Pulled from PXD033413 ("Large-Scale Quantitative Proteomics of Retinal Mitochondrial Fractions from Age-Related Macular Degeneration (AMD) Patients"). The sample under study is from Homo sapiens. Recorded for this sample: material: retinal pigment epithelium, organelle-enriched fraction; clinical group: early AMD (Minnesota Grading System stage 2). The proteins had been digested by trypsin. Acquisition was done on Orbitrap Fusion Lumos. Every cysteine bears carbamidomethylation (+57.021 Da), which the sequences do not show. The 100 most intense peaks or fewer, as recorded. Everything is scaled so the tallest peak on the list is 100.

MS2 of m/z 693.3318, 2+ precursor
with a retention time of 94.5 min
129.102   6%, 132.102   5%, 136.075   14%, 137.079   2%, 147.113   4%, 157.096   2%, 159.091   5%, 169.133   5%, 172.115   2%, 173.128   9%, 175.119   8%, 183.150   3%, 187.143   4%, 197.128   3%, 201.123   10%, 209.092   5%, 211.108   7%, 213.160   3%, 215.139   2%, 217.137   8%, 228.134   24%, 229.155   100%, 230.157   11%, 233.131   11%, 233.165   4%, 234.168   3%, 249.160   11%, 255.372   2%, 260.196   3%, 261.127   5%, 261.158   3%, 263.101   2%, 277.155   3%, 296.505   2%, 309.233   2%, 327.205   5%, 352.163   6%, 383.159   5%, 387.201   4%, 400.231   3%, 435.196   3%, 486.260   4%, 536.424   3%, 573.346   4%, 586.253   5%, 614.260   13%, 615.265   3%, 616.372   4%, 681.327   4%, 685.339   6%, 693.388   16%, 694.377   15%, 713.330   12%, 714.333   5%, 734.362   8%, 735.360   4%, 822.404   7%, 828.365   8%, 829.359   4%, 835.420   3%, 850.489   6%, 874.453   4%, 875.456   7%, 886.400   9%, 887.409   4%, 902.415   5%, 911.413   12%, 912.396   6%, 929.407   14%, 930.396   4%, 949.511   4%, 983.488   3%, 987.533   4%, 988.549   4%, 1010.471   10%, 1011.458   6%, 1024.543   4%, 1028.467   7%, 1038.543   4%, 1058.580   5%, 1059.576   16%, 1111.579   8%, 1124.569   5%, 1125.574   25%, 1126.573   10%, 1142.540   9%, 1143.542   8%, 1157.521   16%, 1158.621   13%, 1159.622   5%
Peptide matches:
1. DFVDHVDTVEPI - very strong, 99%
Modified residues: none; Elemental formula: C62H92N14O22; Precursor mass error: -1.5 ppm; Intensity explained: 32%; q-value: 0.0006; Protein's organism: Homo sapiens; Specificity: one end was not made by the enzyme; Order not shown by the fragments: D1-F2, V3-H5
Identified fragments: 229.155 is y2 | 1157.521 is b10 | 929.407 is b8 | 614.260 is b5 | 713.330 is b6 | 230.157 is y2+i | 1010.471 is b9-H2O | 828.365 is b7 | 1028.467 is b9 | 685.339 is a6 | 352.163 is internal VDH | 714.333 is b6+i | 132.102 is y1 | 615.265 is b5+i | 263.101 is b2